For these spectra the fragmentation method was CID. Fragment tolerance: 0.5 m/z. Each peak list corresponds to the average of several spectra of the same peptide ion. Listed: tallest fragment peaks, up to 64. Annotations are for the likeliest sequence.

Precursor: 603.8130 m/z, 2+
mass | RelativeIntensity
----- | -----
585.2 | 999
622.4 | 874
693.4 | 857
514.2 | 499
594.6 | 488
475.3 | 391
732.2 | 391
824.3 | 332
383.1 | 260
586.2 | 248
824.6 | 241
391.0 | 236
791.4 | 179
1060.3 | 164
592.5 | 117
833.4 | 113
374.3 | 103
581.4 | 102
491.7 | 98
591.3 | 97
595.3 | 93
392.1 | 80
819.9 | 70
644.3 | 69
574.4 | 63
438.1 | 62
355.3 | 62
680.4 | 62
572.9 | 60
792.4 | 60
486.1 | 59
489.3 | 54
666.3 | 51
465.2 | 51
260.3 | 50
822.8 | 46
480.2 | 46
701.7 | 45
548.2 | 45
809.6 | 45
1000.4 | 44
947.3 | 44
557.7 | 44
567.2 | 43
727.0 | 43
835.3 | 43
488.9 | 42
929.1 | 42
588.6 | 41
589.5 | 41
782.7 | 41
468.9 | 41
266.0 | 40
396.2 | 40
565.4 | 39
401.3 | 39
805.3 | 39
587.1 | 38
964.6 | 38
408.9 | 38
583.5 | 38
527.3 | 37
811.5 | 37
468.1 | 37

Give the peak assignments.
260.3 -> y2, 355.3 -> a4, 374.3 -> y3, 383.1 -> b4, 475.3 -> y4, 514.2 -> b5, 567.2 -> b6-H2O, 585.2 -> b6, 586.2 -> b6 isotope, 594.6 -> precursor-H2O^2, 622.4 -> y5, 693.4 -> y6, 732.2 -> b7, 824.3 -> y7, 833.4 -> b8, 947.3 -> b9, 1060.3 -> b10

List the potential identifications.
E(-18.01)TGLMAFTNLK, 99%

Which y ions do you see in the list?
y2, y3, y4, y5, y6 and y7.

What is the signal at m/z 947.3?
That peak, m/z 947.3, is b9: the first 9 residues (ETGLMAFTN), charge 1+.

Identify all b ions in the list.
b4, b5, b6, b7, b8, b9 and b10.

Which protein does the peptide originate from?
Alpha-1-inhibitor 3 (A1i3, P14046), residues 661 to 671.